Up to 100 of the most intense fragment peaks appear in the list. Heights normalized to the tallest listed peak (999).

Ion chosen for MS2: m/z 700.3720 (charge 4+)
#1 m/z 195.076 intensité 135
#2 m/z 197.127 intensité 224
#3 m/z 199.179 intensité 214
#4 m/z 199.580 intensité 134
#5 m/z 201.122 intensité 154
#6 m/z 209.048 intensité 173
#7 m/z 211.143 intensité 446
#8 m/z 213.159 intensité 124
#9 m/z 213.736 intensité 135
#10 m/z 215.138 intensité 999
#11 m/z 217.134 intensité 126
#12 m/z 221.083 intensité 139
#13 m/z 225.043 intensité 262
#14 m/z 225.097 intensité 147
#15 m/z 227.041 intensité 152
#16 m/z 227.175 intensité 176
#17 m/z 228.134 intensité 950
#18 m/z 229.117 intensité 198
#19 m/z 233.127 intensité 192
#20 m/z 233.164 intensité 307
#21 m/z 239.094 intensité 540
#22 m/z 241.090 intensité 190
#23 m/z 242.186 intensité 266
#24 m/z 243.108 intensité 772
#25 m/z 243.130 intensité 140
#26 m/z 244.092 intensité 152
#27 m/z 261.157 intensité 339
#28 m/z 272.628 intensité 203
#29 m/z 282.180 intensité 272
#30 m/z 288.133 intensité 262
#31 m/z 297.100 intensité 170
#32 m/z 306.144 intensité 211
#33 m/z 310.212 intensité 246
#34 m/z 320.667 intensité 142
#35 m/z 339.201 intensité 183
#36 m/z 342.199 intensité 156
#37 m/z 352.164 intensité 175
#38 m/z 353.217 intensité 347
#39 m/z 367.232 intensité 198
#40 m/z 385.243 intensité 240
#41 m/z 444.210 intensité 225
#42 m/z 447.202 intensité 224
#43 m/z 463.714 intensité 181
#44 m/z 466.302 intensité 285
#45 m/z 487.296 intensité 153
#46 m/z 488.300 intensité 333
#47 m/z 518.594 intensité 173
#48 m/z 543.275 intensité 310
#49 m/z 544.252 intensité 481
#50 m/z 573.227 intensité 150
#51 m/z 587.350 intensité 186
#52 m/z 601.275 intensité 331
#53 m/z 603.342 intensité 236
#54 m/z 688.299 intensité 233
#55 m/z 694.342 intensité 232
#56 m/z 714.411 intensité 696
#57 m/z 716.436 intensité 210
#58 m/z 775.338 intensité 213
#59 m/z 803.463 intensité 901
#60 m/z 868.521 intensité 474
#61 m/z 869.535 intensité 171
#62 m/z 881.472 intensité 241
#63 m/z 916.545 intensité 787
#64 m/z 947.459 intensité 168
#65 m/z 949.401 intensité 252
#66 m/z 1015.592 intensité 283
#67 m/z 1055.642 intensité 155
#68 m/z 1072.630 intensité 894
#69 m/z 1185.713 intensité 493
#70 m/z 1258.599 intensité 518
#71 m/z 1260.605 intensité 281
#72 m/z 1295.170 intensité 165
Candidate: VQTDVPLAGLFSALKPLVSSSSGPGFSH, strong
PTMs: none
Molecular formula: C127H200N32O39
Intensity explained: 33%
Bonds covered: 12 of 27
Species: Nitrospira moscoviensis
Observed mass: 2797.459 Da
Fragment matches: 228.134: b2; 916.545: b18-H2O 2+; 243.108: y2; 1258.599: y13; 544.252: y5; 601.275: y6; 543.275: b5; 282.180: int PLA; 288.133: int FSA-H2O; 949.401: y10; 310.212: int VPL; 881.472: b9; 688.299: y7; 444.210: b4; 447.202: y4; 775.338: y8; 306.144: int FSA; 272.628: y5 2+; 339.201: int PLAG; 225.097: y2-H2O

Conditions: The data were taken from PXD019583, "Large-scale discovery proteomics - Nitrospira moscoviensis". In terms of species, the sample is from Nitrospira moscoviensis. Experimental condition: run type: fraction series; strain: M-1; genome: NZ_CP011801.1; material: cells; medium: NOB mineral salts medium with nitrite; setting: membrane bioreactor, steady state; extract: soluble protein fraction, high pH reversed-phase fractionated; fraction: high pH fraction 8. Cleavage enzyme: trypsin. Acquisition was done on Q Exactive.